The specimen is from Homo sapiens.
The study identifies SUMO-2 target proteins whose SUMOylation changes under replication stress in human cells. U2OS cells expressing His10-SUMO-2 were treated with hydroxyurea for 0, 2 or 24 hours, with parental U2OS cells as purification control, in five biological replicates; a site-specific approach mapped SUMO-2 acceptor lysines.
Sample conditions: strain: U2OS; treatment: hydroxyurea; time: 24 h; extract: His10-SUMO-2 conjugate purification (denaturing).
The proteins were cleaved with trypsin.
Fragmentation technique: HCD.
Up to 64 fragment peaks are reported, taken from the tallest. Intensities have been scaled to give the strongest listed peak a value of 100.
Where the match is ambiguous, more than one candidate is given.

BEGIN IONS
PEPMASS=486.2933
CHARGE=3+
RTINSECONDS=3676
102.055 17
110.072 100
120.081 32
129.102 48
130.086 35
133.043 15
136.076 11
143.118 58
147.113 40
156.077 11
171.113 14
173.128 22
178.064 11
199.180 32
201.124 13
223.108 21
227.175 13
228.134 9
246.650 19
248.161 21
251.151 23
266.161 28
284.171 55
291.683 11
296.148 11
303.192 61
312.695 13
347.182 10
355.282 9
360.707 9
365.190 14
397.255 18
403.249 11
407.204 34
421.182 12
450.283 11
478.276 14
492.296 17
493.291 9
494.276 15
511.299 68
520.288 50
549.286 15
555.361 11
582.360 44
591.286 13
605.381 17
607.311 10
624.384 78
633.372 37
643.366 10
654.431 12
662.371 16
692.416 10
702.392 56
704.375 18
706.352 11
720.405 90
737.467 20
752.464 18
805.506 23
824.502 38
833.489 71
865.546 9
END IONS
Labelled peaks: 147.113 -> y1 +K, 284.171 -> y2 +H, 397.255 -> y3 +L, 511.299 -> y4 +N, 624.384 -> y5 +L, 312.695 -> y5++, 737.467 -> y6 +L, 824.502 -> y7 +S, 407.204 -> b3 +SYR, 520.288 -> b4 +L, 633.372 -> b5 +I, 720.405 -> b6 +S, 360.707 -> b6++, 833.489 -> b7 +L, 129.102 -> y1-H2O, 130.086 -> y1-NH3, 266.161 -> y2-H2O, 493.291 -> y4-H2O, 494.276 -> y4-NH3, 702.392 -> b6-H2O, 223.108 -> a2, 492.296 -> a4, 605.381 -> a5, 173.128 -> int(IS-CO), 199.180 -> int(LI-CO), 201.124 -> int(IS), 227.175 -> int(LI), 228.134 -> int(LN), 251.151 -> int(LH), 365.190 -> int(NLH), 478.276 -> int(LNLH), 110.072 -> immonium H, 136.076 -> immonium Y
Peptide: SYRLISLLNLHK
Confidence: high, 99%
Modifications: none
Chemical formula: C67H113N19O17
Theoretical neutral mass: 1455.8562 Da
Backbone bonds with an ion: 9 of 11
Organism: Homo sapiens
Measured neutral mass: 1455.858 Da
Order not fixed by the main ion series: S1-R3